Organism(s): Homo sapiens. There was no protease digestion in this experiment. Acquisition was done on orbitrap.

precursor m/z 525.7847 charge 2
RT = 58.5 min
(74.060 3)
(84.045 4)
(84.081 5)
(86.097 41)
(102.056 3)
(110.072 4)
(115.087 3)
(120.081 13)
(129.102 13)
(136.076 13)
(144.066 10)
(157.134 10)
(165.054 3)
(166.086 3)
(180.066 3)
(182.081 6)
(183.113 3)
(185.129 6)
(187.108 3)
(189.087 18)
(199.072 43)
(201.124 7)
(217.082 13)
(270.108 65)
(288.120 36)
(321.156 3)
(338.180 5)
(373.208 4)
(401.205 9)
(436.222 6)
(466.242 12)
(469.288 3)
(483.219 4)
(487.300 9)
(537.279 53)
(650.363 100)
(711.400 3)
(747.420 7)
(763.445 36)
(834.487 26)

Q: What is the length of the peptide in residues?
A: 9 residues in total.

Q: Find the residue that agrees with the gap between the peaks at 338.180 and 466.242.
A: A difference of 128.062 is observed; it matches glutamine (Q), residue mass 128.059.

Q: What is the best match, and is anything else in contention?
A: DTAILAQRY
Estimated confidence: secure

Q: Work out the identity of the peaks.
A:
mz,ion
182.081,y1
338.180,y2
466.242,y3
537.279,y4
650.363,y5
763.445,y6
834.487,y7
217.082,b2
288.120,b3
401.205,b4
321.156,y2-NH3
199.072,b2-H2O
270.108,b3-H2O
189.087,a2
373.208,a4
157.134,internal-AI-CO
185.129,internal-AI
469.288,internal-LAQR
74.060,T immonium
84.045,Q-NH3 immonium
86.097,L/I immonium
136.076,Y immonium

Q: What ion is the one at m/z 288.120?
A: The signal at m/z 288.120 corresponds to b3, namely the first 3 residues (DTA), charge 1+.

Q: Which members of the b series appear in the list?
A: b2, b3 and b4.

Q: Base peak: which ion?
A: m/z 650.363 is labelled y5, which refers to the last 5 residues (LAQRY), charge 1+.

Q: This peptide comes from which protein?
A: Serine/threonine-protein kinase 40 (STK40, Q8N2I9), residues 424 to 432.